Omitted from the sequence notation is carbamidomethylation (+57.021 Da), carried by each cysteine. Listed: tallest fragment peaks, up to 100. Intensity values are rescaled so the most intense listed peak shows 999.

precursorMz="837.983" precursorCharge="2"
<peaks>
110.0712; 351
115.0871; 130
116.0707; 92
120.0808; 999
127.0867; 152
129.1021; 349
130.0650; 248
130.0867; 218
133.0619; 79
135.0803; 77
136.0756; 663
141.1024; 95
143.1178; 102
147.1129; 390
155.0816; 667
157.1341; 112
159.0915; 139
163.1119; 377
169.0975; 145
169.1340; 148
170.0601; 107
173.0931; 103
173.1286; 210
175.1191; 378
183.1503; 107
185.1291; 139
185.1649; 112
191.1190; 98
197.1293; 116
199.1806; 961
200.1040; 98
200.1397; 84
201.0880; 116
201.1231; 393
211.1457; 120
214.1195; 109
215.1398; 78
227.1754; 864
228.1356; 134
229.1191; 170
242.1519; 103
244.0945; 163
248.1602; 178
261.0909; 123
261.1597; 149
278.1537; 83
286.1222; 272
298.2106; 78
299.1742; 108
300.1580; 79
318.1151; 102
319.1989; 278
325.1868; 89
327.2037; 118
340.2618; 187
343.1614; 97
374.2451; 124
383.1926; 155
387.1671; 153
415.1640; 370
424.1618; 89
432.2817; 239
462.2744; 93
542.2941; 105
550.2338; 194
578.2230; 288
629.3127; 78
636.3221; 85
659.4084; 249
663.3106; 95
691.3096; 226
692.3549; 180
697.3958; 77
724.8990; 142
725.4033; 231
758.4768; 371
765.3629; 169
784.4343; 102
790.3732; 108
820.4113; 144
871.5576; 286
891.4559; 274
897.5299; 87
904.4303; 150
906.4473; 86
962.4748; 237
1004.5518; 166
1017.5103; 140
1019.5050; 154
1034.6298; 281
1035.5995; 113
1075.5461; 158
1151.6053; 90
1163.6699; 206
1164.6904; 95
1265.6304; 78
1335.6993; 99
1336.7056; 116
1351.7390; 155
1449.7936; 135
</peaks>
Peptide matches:
#1 LIPGMEYIVNIIATK - 0.99
PTMs: none; Formula: C78H131N17O21S; Monoisotopic mass: 1673.9426 Da; Explained intensity: 37%; Neutral mass: 1673.951 Da
Annotation: a2 at 199.1806; b2 at 227.1754; immonium Y at 136.0756; y1 at 147.1129; y7 at 758.4768; int PGME at 415.1640; y1-H2O at 129.1021; y8 at 871.5576; y9 at 1034.6298; y3 at 319.1989; int PGM at 286.1222; y6 at 659.4084; y4 at 432.2817; y13++ iso1 at 725.4033; int PGMEYI at 691.3096; y1-NH3 at 130.0867; y10 at 1163.6699; y2 at 248.1602; y12 at 1351.7390; y13++ at 724.8990; int IVN at 327.2037; int IIA at 298.2106
Likely also present: ILLANFLAQTEALMK, 2+, precursor 838.48. Ions: y2 at 278.1537; b3 at 340.2618; y4 at 462.2744; y8 at 891.4559; y9 at 1004.5518

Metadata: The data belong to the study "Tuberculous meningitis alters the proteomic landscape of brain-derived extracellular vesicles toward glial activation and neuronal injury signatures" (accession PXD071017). The sample under study is from Oryctolagus cuniculus. Sample conditions: material: brain-derived extracellular vesicles. Enzymatic digestion was performed using trypsin. Tandem mass spectra were obtained on Orbitrap Exploris 240.